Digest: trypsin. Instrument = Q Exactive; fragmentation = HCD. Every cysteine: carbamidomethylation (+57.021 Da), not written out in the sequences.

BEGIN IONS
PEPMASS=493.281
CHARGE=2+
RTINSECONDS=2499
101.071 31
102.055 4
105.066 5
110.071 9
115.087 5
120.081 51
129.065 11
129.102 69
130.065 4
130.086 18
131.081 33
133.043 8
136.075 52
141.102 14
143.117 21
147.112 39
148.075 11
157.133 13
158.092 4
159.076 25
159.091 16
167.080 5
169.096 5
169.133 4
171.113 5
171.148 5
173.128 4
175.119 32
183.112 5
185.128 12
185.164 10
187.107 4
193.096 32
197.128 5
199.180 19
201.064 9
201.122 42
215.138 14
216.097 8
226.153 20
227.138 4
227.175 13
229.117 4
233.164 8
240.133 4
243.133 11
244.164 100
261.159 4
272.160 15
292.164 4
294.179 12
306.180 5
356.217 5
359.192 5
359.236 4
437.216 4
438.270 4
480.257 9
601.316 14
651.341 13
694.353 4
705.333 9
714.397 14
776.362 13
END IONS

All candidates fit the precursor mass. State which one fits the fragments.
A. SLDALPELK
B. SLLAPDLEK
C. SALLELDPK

Candidate C: SALLELDPK. Matched b and y ions per candidate: 2 for A, 3 for B and 7 for C.

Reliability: 99%
Annotated peaks: 147.112 (y1) | 244.164 (y2) | 359.192 (y3) | 601.316 (y5) | 714.397 (y6) | 159.076 (b2) | 272.160 (b3) | 129.102 (y1-H2O) | 130.086 (y1-NH3) | 226.153 (y2-H2O) | 227.138 (y2-NH3) | 131.081 (a2) | 356.217 (LLE internal) | 102.055 (immonium E)